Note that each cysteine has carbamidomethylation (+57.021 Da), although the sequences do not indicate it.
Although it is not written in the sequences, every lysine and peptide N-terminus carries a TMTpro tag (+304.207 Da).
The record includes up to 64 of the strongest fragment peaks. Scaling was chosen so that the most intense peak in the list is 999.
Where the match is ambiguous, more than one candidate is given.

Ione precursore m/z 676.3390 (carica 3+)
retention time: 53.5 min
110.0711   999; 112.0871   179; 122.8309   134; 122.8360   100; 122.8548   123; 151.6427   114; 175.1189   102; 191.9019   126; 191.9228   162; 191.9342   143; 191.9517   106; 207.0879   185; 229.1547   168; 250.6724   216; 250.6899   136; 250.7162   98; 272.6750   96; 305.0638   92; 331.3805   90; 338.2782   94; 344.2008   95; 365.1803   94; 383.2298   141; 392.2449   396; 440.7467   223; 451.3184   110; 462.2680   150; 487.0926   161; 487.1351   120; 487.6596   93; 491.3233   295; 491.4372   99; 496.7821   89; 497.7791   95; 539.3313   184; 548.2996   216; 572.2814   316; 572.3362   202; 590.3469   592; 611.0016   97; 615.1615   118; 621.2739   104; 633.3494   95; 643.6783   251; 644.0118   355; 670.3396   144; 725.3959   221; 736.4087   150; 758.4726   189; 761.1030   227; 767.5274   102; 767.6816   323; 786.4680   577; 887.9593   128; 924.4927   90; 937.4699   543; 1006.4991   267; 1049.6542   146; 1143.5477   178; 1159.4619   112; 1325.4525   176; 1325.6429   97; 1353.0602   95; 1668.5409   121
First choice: SPTPVHS(ph)PDADRPGPL, probability 99%
PTMs: phosphorylation on S7
Molecular formula: C79[13C]7H137N22[15N]2O30P
Precursor error: +5.2 ppm
Share of listed intensity explained: 51%
Cleavages seen: 9 of 15
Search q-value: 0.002
From protein: SH3 and multiple ankyrin repeat domains protein 3 (Shank3, Q4ACU6)
Location: 1128-1143
Organism: Mus musculus
Specificity: one end was not made by the enzyme
Stretches of unproven order: P2-T3, P4-V5, P8-D9, A10-D11, P13-G14, P15-L16
Ions assigned:
Imm-H	110.0711
Imm-R-NH3	112.0871
y2	229.1547
HS(ph) internal	305.0638
y4	383.2298
b1	392.2449
b6^2	462.2680
b7-H3PO4^2	496.7821
y5	539.3313
y11-H3PO4^2	572.2814
b3-H2O	572.3362
b3	590.3469
y11^2	621.2739
precursor-H3PO4^3	643.6783
precursor-H3PO4^3 iso1	644.0118
y7	725.3959
a5	758.4726
b5	786.4680
y9	937.4699
y10-H3PO4	1006.4991
y11-H3PO4	1143.5477

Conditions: The sample under study is from Mus musculus. Sample details: material: whole brain; time: postnatal day 21; extract: phosphopeptide immunoaffinity enrichment. Cleavage enzyme: trypsin. The peptide ions were fragmented by HCD; the mass spectrometer was Orbitrap Fusion.